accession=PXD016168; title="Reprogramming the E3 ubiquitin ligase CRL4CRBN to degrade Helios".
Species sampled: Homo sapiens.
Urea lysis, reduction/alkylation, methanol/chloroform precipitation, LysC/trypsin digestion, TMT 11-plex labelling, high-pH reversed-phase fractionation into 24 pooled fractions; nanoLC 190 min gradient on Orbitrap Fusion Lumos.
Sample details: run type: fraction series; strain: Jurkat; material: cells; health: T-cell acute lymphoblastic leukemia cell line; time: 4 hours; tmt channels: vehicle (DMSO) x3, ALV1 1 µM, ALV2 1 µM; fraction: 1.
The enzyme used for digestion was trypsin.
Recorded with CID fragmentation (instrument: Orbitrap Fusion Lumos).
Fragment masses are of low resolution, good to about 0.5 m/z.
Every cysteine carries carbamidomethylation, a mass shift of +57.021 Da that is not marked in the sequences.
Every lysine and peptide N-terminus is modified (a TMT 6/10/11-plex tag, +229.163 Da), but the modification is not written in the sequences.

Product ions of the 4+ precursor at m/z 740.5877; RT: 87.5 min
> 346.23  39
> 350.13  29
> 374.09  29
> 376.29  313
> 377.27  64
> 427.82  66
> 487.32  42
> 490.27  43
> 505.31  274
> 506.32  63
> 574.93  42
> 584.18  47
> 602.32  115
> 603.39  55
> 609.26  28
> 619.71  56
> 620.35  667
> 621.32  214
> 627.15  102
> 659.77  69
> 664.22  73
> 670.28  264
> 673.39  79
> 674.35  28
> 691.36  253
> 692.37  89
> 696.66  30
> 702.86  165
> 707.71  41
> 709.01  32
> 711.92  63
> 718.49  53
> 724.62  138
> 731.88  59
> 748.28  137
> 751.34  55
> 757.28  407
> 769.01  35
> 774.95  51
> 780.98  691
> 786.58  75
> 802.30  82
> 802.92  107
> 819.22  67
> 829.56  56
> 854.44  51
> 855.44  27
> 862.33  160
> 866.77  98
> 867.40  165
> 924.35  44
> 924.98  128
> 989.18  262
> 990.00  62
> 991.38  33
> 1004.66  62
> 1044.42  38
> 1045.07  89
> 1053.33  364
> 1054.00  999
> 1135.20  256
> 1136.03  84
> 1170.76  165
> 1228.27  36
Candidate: VFDDES[+79.9663]DEKEDEEYADEK [0.85]
Modified residues: phosphorylation on S6
Monoisotopic mass: 2958.3152 Da
Cleavages seen: 9 of 17
Protein match: 17S U2 SnRNP complex component HTATSF1 (HTATSF1, O43719)
Protein positions: 637-654
Precursor neutral mass: 2958.322 Da
Fragment ions:
346.23  y4++
376.29  y1
377.27  y1 isotope
427.82  y5++
487.32  y2-H2O
505.31  y2
506.32  y2 isotope
602.32  y3-H2O
620.35  y3
621.32  y3 isotope
673.39  y4-H2O
691.36  y4
692.37  y4 isotope
802.30  b9++
854.44  y5
855.44  y5 isotope
866.77  b10++
924.35  b11++
989.18  b12++
1004.66  b13-H3PO4++
1053.33  b13++
1135.20  b14++
1170.76  b15++